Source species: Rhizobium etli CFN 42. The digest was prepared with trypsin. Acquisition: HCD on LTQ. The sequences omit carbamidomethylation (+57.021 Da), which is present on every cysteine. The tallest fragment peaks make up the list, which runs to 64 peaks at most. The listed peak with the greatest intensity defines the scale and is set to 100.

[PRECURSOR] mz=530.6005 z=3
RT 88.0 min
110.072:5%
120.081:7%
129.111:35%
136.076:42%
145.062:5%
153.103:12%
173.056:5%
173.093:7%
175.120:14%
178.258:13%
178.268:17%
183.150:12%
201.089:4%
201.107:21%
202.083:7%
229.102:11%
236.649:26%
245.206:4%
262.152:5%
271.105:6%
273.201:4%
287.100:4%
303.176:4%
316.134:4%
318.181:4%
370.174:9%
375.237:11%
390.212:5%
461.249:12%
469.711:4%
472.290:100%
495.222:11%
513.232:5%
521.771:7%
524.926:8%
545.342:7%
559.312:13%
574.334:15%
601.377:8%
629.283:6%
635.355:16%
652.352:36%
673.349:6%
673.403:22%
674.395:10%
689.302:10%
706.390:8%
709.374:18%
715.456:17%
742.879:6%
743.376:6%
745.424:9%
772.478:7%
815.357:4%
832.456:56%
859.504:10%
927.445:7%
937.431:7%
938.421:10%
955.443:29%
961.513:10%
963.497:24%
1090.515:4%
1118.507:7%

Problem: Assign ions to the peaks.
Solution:
472.290 y4
136.076 immonium Y
652.352 y11²⁺
955.443 b9
236.649 y4²⁺
709.374 y12²⁺
635.355 y5
175.120 y1
559.312 y10²⁺
375.237 y3
938.421 b9-NH3
961.513 y9
524.926 precursor-NH3³⁺
706.390 y6
927.445 a9
937.431 b9-H2O
1118.507 b10
173.093 internal-TA
629.283 b5
173.056 b2
145.062 a2
262.152 y2
287.100 b3
1090.515 a10
318.181 y5²⁺
469.711 b9-NH3²⁺

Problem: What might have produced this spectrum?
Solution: DGNWRPGTAYPLSR - firm, 99%

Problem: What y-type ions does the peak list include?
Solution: y1, y2, y3, y4, y5, y6, y9, y10, y11 and y12.

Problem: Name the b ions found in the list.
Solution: b2, b3, b5, b9 and b10.